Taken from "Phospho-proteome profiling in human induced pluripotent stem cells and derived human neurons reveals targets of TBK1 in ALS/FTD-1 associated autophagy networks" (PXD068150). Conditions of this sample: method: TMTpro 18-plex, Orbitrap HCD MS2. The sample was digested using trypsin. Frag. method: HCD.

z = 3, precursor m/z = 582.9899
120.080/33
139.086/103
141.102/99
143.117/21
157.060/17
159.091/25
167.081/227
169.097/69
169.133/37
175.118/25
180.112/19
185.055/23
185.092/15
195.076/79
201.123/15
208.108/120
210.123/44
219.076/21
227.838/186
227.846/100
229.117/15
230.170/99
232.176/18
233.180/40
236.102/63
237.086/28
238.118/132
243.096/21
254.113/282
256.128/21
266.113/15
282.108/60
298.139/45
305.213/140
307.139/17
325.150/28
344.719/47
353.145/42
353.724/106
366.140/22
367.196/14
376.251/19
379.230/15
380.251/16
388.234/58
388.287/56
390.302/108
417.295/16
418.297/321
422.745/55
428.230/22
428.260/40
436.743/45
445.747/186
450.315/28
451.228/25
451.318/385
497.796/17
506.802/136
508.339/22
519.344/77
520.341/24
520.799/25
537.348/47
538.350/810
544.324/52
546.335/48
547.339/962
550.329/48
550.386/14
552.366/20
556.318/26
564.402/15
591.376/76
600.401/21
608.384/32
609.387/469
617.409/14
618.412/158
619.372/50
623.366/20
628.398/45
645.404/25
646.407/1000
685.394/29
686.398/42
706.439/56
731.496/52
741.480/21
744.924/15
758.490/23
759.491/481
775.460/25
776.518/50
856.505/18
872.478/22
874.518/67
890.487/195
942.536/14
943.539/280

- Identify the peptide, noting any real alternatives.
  {"[+304.2071]-IEVLDS[+79.9663]PASK[+304.2071]": 0.99}

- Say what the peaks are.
  646.407 [b3], 547.339 [b2], 538.350 [y2], 759.491 [b4], 609.387 [y3], 451.318 [y1], 418.297 [b1], 943.539 [b6-98], 890.487 [y6-98], 445.747 [y6-98^2+], 618.412 [a3], 305.213 [cleaved tag], 238.118 [int. PAS-18], 390.302 [a1], 353.724 [y4^2+], 141.102 [int. PA-28], 519.344 [a2], 591.376 [y3-18], 169.097 [int. PA], 874.518 [b5], 388.234 [y5-98^2+], 706.439 [y4], 731.496 [a4], 550.329 [p-98^3+], 344.719 [y4-18^2+], 628.398 [b3-18], 775.460 [y5-98], 520.341 [y2-18], 741.480 [b4-18], 256.128 [int. PAS], 856.505 [b5-18], 229.117 [int. EV], 201.123 [int. EV-28]

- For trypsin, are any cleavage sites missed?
  No.

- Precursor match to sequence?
  The mass error is +1.0 ppm, as the calculated m/z is 582.9893.

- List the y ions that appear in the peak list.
  y1, y2, y3 and y4.

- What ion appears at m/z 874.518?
  The ion b5 accounts for m/z 874.518: the first 5 residues (IEVLD), charge 1+.